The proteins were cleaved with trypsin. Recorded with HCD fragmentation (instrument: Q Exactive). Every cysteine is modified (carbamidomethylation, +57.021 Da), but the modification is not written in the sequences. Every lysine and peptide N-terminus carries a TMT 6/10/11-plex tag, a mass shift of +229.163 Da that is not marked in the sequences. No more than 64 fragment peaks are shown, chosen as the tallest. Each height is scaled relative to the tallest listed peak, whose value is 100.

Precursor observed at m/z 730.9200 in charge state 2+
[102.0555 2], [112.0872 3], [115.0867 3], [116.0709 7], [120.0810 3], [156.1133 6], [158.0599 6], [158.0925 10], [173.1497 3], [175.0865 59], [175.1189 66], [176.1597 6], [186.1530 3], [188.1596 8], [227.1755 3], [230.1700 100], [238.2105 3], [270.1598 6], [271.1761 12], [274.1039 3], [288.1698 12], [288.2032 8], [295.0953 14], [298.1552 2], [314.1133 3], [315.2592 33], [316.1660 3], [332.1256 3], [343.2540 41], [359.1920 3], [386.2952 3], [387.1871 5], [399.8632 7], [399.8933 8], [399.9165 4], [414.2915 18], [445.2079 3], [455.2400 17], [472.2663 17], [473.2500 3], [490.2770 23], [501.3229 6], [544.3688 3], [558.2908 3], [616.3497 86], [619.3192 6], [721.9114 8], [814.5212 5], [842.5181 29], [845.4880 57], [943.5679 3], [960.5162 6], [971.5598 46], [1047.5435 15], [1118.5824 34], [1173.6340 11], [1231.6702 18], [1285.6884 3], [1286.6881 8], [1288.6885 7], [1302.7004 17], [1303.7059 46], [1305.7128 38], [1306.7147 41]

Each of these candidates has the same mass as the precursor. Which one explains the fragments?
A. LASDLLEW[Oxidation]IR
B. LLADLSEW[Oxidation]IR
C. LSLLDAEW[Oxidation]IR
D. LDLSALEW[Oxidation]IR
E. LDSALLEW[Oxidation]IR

The answer is A, LASDLLEW[Oxidation]IR. b and y ion matches: 15 for A, 9 for B, 9 for C, 9 for D and 11 for E.

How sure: very likely
Assigned peaks: E immonium = 102.0555, R-NH3 immonium = 112.0872, y1-NH3+ = 158.0925, y1+ = 175.1189, internal LL = 227.1755, intact tag = 230.1700, y2-NH3+ = 271.1761, internal ASD = 274.1039, internal W[Oxidation]I-CO = 288.1698, y2+ = 288.2032, internal EW[Oxidation]-H2O = 314.1133, a1+ = 315.2592, internal W[Oxidation]I = 316.1660, internal EW[Oxidation] = 332.1256, b1+ = 343.2540, a2+ = 386.2952, internal ASDL = 387.1871, b2+ = 414.2915, internal LEW[Oxidation] = 445.2079, y3-H2O+ = 472.2663, y3-NH3+ = 473.2500, y3+ = 490.2770, b3+ = 501.3229, internal LLEW[Oxidation] = 558.2908, b4+ = 616.3497, y4+ = 619.3192, prec-H2O++ = 721.9114, a6+ = 814.5212, b6+ = 842.5181, y6+ = 845.4880, a7+ = 943.5679, y7+ = 960.5162, b7+ = 971.5598, y8+ = 1047.5435, y9+ = 1118.5824, b8+ = 1173.6340